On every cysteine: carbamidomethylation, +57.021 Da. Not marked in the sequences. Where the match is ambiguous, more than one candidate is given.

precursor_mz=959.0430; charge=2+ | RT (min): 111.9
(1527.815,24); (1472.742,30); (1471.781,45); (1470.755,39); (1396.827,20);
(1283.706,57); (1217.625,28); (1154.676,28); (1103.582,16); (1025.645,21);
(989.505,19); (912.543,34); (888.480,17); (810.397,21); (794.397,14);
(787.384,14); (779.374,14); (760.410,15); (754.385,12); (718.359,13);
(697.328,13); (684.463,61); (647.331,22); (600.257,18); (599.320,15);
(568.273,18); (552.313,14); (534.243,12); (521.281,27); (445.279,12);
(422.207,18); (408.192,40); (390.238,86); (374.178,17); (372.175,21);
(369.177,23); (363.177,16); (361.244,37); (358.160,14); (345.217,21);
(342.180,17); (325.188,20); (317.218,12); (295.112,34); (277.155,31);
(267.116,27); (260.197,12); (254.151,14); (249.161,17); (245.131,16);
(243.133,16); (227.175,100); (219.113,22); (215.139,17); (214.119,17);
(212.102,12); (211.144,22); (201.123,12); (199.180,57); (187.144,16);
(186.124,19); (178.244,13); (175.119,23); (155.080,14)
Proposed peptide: ILYMIEEINNPLITIK
Probability correct: 0.99
Share of listed intensity explained: 42%
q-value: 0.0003
Interpreted peaks: 227.175: b(2); 390.238: b(3); 684.463: y(6); 199.180: a(2); 1283.706: y(11); 408.192: int LYM; 361.244: y(3); 912.543: y(8); 1154.676: y(10); 521.281: b(4); 1527.815: y(13); 1025.645: y(9); 372.175: int IEE; 325.188: int NPL; 1396.827: y(12); 260.197: y(2)

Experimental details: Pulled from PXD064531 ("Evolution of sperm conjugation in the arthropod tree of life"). Experimental condition: organism: Cuerna striata; material: spermatostyles (pooled from several males); extract: SDS-PAGE gel slice, in-gel tryptic digest; fraction: gel slice 3. The protease used was trypsin. Instrument used: Orbitrap Fusion Lumos.